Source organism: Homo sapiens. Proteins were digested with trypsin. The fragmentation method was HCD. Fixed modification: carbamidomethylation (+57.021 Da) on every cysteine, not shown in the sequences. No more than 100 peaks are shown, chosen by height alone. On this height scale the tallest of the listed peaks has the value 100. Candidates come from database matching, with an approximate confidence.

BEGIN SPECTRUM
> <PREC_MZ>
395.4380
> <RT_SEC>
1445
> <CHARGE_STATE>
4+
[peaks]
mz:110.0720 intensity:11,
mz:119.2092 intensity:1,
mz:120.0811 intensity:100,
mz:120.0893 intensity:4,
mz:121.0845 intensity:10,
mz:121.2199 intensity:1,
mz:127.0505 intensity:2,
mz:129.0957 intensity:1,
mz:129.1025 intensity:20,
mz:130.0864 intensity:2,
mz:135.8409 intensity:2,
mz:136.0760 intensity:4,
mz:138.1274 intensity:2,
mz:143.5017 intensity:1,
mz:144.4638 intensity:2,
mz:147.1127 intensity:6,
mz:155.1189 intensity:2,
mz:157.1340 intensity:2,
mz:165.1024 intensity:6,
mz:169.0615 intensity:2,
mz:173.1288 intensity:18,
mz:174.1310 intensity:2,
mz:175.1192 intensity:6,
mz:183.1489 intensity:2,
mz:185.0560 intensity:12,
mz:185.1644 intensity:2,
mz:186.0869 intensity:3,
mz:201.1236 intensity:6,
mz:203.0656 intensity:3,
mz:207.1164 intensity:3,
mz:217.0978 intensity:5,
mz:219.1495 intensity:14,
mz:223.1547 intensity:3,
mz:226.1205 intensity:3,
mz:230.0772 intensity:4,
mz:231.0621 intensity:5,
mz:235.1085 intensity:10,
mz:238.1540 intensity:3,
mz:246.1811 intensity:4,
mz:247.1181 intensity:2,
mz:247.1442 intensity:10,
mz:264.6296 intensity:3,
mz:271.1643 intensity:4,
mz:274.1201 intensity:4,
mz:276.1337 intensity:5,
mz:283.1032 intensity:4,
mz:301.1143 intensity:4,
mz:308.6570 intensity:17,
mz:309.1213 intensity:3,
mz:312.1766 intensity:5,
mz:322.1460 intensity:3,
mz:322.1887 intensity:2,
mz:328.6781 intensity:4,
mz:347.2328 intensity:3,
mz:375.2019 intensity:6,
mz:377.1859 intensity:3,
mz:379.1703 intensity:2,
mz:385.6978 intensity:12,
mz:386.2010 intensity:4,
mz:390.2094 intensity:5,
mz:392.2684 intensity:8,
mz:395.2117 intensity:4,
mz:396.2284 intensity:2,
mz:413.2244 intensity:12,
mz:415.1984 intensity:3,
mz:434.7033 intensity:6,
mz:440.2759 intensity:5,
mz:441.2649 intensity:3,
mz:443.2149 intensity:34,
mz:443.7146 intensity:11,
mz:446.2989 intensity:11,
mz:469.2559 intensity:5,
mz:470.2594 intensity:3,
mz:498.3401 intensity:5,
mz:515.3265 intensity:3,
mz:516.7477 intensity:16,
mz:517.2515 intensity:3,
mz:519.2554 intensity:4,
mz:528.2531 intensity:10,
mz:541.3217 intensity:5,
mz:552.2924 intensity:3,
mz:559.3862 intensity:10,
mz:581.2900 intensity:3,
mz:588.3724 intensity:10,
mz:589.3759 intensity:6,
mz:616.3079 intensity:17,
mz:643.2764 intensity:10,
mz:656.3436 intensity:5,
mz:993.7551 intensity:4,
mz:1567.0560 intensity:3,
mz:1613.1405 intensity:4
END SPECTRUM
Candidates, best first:
1) VFQGN[Deamidated]FDNDTHRK | probable
2) VFQ[Deamidated]GNFDNDTHRK | unlikely
Same sequence; the site is what is uncertain.
Molecular formula: C68H99N21O23; Theoretical neutral mass: 1577.7223 Da; Explained intensity: 50%; Bonds covered: 9 of 12; From protein: EGF-like repeat and discoidin I-like domain-containing protein 3 (EDIL3, O43854); Residues: 432-444; Protein's organism: Homo sapiens; Measured neutral mass: 1577.723 Da
Peak identities (top candidate): 110.0720 = Imm-H, 120.0811 = Imm-F, 121.0845 = Imm-F isotope, 129.1025 = y1-H2O, 130.0864 = y1-NH3, 147.1127 = y1, 186.0869 = internal QG, 219.1495 = a2, 230.0772 = internal DN, 247.1442 = b2, 271.1643 = y4^2, 276.1337 = internal FQ, 301.1143 = internal QGN[Deamidated], 328.6781 = y5^2, 375.2019 = b3, 377.1859 = y6-NH3^2, 385.6978 = y6^2, 386.2010 = y6^2 isotope, 415.1984 = b4-NH3, 434.7033 = y7-NH3^2, 440.2759 = y3, 443.2149 = y7^2, 443.7146 = y7^2 isotope, 516.7477 = y8^2, 517.2515 = y8^2 isotope, 541.3217 = y4, 656.3436 = y5